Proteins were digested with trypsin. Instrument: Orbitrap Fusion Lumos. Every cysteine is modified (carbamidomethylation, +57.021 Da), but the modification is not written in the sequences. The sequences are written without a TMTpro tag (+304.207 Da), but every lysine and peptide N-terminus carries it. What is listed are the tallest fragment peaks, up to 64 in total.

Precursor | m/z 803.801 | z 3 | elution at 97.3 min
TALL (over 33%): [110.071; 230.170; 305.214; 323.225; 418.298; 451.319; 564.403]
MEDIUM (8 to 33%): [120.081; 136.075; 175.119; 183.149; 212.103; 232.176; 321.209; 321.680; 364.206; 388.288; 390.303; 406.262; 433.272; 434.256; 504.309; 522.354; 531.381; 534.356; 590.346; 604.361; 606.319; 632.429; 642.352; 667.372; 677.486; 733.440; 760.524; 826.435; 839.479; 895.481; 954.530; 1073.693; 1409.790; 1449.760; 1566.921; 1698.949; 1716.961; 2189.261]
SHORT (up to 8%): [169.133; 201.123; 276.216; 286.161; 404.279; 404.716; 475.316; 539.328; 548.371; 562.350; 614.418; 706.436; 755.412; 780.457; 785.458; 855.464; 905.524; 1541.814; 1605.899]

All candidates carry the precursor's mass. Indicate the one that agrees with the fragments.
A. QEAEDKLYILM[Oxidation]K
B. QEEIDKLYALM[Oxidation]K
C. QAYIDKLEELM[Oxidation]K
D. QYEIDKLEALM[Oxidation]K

QAYIDKLEELM[Oxidation]K, choice C.

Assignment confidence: probable, 95%
Peaks accounted for: y1 at 451.319; b1 at 433.272; b2 at 504.309; b3 at 667.372; b4 at 780.457; b5 at 895.481; b8++ at 785.458; b9 at 1698.949; y2-CH4SO at 534.356; y5-CH4SO at 905.524; Imm-Y at 136.075; tag ion at 305.214